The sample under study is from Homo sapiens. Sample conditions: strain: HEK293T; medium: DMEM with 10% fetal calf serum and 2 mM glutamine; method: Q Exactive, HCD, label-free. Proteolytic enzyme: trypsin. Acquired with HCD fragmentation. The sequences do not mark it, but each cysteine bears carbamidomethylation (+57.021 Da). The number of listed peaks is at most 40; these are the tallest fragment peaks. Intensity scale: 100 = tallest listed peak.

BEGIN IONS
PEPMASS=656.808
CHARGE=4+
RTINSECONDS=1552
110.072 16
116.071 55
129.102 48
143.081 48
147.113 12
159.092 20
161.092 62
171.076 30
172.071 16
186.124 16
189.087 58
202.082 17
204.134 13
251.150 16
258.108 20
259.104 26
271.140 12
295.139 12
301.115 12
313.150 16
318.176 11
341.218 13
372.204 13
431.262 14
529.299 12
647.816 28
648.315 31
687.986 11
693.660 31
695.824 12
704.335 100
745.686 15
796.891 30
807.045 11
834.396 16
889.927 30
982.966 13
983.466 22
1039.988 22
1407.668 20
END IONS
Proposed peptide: STSNGVNGEWGKPPNQHSNSDINGK (firm, 99%)
Modified residues: none
Formula: C108H166N36O41
Theoretical neutral mass: 2623.2011 Da
Intensity explained: 69%
Bonds covered: 11 of 24
Peak identities: 110.072 is Imm-H; 129.102 is y1-H2O; 147.113 is y1; 159.092 is Imm-W; 161.092 is a2; 171.076 is b2-H2O; 172.071 is NG internal; 186.124 is y2-H2O; 189.087 is b2; 202.082 is SN internal; 204.134 is y2; 258.108 is b3-H2O; 259.104 is SNG internal; 271.140 is NGV internal; 301.115 is NGE internal; 318.176 is y3; 372.204 is WGK internal; 431.262 is y4; 695.824 is y13-NH3^2; 704.335 is y13^2; 745.686 is y21^3; 796.891 is y15^2; 834.396 is y8; 889.927 is y16^2; 982.966 is y18^2; 983.466 is y18^2 iso1; 1407.668 is y13